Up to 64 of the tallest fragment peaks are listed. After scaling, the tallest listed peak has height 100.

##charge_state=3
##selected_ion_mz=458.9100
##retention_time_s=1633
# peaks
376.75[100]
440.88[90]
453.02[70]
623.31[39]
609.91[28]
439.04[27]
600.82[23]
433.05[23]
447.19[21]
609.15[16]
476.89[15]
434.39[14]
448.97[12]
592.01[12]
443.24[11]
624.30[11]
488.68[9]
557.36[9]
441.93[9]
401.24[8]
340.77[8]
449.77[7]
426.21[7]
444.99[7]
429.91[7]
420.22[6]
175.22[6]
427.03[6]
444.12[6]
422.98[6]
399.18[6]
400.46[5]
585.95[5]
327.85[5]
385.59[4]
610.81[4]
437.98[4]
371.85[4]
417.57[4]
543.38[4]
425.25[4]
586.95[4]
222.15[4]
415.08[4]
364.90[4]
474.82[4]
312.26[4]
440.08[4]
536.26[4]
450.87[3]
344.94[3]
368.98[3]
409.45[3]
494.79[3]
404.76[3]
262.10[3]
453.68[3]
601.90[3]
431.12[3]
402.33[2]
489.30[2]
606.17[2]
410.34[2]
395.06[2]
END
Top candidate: [TMT6plex]-GRPPDSHHSR
Confidence in the match: 99%
Modifications: a TMT 6/10/11-plex tag on the N-terminus
Molecular formula: C54[13C]4H92N21[15N]O17
Precursor error: -2.4 ppm
Matched intensity: 42%
Bond coverage: 5 of 9
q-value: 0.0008
From protein: Serine/arginine-rich splicing factor 2 (Srsf2, Q6PDU1)
Location: 93-102
Precursor neutral mass: 1373.708 Da
Stretches of unproven order: G1-R2, P3-D5, S6-H7
Marked peaks:
ion	m/z
b5++	376.75
precursor-H2O+++	453.02
y5+	623.31
b9++	600.82
b9-H2O++	592.01
b2+	443.24
y5+ isotope	624.30
b7++	488.68
b8++	557.36
b9+++	401.24
y1+	175.22
y3+	399.18
y2+	262.10

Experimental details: Sample: Rattus norvegicus. The sample: strain: Han Wistar (RjHan:WI); time: 12 weeks on diet; diet: CDAA and CSAA animals mixed in one TMT plex. Protease for the digest: trypsin. How were the spectra acquired? On Orbitrap Fusion Lumos, using CID. Fragment masses are of low resolution, good to about 0.5 m/z.